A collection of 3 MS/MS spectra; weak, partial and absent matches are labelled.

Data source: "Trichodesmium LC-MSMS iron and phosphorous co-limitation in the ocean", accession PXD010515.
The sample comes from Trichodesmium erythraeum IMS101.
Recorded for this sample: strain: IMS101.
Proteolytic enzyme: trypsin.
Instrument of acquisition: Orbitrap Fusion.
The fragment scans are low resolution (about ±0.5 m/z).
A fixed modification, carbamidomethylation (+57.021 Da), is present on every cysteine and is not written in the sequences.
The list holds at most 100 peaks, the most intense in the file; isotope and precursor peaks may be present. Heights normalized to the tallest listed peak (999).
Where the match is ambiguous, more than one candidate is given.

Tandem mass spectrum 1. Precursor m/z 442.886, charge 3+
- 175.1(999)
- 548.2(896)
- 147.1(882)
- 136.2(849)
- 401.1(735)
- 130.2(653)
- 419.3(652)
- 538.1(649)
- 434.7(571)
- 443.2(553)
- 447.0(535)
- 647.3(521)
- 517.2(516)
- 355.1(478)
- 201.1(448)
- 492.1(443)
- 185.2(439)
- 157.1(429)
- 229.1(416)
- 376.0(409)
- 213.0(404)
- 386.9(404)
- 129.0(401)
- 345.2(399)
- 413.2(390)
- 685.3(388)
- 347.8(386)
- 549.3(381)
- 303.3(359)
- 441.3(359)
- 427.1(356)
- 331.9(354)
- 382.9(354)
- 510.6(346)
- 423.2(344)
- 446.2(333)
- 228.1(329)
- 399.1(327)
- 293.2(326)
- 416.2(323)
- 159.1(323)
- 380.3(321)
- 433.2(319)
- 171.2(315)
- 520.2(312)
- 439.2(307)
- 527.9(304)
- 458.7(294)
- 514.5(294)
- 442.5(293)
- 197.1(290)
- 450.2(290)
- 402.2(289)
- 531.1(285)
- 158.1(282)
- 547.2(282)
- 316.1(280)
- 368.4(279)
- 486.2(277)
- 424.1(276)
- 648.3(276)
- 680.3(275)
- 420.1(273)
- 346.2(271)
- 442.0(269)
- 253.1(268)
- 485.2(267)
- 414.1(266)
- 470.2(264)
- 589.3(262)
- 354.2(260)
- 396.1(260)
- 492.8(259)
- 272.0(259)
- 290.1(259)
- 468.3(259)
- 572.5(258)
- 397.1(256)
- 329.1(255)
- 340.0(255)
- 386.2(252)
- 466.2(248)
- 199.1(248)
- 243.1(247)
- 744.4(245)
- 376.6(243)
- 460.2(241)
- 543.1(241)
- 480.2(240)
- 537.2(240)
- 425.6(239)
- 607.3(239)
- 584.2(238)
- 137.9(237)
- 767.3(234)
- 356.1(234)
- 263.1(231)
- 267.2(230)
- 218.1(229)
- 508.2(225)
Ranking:
- FRDEVYGDIGR, moderate
Peak identities:
ion	m/z
y1	175.1
b4 or b9^2+	548.2
imm. Y	136.2
b3	419.3
b7^2+	434.7
b5	647.3
y5	517.2
y1-H2O	157.1
y3	345.2
b5 isotope	648.3
y6	680.3
y4	460.2

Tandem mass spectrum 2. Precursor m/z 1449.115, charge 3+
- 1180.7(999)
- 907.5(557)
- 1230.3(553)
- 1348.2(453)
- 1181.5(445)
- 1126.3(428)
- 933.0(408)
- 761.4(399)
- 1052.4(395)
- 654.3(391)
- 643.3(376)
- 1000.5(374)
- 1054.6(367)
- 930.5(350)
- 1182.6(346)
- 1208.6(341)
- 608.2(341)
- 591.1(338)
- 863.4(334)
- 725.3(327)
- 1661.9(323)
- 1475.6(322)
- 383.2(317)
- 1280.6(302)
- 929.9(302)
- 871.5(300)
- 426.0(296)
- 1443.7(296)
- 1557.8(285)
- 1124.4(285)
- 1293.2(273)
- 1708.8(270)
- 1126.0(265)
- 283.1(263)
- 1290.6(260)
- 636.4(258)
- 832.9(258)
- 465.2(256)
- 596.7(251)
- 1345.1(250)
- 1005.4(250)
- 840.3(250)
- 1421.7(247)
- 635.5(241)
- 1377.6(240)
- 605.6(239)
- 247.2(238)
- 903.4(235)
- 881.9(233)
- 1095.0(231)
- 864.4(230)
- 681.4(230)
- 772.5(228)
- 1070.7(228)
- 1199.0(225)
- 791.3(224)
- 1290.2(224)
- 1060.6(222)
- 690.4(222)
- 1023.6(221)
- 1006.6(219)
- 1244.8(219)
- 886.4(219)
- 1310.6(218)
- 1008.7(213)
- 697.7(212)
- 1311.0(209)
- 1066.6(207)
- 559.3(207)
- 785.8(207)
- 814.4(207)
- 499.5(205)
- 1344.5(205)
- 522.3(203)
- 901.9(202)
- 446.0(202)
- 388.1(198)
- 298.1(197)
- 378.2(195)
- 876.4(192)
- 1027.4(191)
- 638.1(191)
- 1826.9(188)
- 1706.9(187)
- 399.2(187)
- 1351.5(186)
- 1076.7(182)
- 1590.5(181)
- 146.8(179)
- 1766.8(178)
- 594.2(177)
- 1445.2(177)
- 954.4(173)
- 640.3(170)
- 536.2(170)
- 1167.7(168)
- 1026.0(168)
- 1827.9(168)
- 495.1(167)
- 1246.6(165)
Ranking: no reliable match

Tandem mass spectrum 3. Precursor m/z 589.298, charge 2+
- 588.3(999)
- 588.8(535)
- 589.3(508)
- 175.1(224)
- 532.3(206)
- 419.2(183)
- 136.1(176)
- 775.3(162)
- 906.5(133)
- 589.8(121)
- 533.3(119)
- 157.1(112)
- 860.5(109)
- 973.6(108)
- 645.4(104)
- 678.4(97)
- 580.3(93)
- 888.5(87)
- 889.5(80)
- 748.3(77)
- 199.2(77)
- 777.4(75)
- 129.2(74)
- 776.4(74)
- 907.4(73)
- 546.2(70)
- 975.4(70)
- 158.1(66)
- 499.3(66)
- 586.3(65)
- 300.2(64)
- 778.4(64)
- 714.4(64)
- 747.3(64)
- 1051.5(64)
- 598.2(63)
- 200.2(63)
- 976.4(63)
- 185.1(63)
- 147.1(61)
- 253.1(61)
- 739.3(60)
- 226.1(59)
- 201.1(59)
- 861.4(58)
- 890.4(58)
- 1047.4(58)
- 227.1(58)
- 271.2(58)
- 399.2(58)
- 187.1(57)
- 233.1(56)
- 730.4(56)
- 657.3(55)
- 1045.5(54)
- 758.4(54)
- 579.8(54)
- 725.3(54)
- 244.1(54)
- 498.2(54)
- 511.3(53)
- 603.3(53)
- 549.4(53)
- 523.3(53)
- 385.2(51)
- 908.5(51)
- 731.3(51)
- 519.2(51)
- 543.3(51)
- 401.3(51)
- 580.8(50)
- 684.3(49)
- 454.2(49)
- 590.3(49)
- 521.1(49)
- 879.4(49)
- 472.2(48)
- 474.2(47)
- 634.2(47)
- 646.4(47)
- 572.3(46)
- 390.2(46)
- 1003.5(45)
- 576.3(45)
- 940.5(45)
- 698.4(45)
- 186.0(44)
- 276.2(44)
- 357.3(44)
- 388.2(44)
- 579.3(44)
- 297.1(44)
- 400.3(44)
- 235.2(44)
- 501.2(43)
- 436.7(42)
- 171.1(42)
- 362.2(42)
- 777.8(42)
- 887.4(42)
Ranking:
- [Acetyl]-M[Oxidation]KTIENDLR, very weak
Peak identities:
ion	m/z
y1	175.1
b4	532.3
b3	419.2
b6	775.3
y1-H2O	157.1
y7	860.5
prec-H2O^2+	580.3
b6 isotope	776.4
y4-H2O	499.3
b2-H2O	300.2
y7 isotope	861.4
y2-NH3	271.2
y3-H2O	385.2
b3-H2O	401.3
y5	646.4
b8	1003.5